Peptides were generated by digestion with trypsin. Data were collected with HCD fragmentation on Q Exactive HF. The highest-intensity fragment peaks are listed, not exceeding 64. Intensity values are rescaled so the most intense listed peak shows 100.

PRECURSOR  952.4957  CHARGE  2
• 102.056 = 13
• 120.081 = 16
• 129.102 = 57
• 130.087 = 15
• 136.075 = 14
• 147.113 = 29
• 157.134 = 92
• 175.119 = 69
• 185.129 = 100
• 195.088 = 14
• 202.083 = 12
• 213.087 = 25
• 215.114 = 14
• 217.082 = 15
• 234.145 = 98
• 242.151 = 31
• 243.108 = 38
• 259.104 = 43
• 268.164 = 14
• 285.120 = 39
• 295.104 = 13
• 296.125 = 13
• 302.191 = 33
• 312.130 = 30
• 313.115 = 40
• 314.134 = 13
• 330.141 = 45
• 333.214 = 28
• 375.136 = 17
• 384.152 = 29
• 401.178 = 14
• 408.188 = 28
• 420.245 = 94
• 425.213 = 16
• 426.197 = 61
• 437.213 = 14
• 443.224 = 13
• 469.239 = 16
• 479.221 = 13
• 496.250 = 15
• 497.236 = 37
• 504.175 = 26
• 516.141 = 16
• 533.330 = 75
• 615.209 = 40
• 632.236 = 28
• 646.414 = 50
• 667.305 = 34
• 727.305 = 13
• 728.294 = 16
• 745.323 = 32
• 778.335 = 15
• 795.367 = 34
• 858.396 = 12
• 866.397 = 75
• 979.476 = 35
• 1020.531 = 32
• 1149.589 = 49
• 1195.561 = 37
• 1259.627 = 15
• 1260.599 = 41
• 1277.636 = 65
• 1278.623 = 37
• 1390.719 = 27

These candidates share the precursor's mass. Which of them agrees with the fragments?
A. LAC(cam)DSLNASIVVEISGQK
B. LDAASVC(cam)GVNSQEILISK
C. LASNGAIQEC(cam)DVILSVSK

C = LASNGAIQEC(cam)DVILSVSK. Ion matches (b and y): 2 for A, 2 for B and 12 for C.

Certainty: confident
Ions assigned:
* 185.129 = b2
* 234.145 = y2
* 420.245 = y4
* 157.134 = a2
* 533.330 = y5
* 1277.636 = y11
* 426.197 = b5-NH3
* 129.102 = y1-H2O
* 646.414 = y6
* 1149.589 = y10
* 330.141 = ASNG internal
* 259.104 = SNG internal
* 1260.599 = y11-NH3
* 243.108 = NGA internal
* 497.236 = b6-NH3
* 1020.531 = y9
* 242.151 = IQ internal
* 147.113 = y1
* 333.214 = y3
* 1390.719 = y12
* 504.175 = EC(cam)DV internal
* 375.136 = C(cam)DV internal
* 425.213 = b5-H2O
* 130.087 = y1-NH3
* 1259.627 = y11-H2O
* 496.250 = b6-H2O
* 443.224 = b5
* 102.056 = Imm-E
* 202.083 = SN internal